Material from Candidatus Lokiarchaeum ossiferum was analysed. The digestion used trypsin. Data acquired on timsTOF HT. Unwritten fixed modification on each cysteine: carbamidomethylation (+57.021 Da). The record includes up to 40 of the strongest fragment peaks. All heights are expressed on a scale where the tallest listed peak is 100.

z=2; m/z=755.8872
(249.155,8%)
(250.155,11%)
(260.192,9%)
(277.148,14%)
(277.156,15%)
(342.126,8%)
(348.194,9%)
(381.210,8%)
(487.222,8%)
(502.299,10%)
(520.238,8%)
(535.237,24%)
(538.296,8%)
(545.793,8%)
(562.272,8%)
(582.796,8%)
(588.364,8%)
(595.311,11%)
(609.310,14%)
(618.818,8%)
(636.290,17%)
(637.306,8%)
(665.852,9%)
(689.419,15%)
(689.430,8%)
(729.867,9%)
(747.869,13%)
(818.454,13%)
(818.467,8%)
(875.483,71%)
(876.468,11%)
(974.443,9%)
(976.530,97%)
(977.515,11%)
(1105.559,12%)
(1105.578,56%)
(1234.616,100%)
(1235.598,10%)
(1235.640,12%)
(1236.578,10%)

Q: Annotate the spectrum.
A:
- a2, 249.155
- y2, 260.192
- b2, 277.156
- b4, 535.237
- y5, 588.364
- y11-NH3^2+, 609.310
- b5, 636.290
- y12-NH3^2+, 665.852
- y6, 689.419
- y7, 818.467
- y8, 875.483
- y9, 976.530
- y10, 1105.578
- y11, 1234.616

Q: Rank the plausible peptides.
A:
1) YIEETGETTNLLK [0.99]

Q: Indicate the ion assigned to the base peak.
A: Ion y11 is the peak at m/z 1234.616: the last 11 residues (EETGETTNLLK), charge 1+.

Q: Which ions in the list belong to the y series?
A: y2, y5, y6, y7, y8, y9, y10 and y11.

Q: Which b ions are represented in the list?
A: b2, b4 and b5.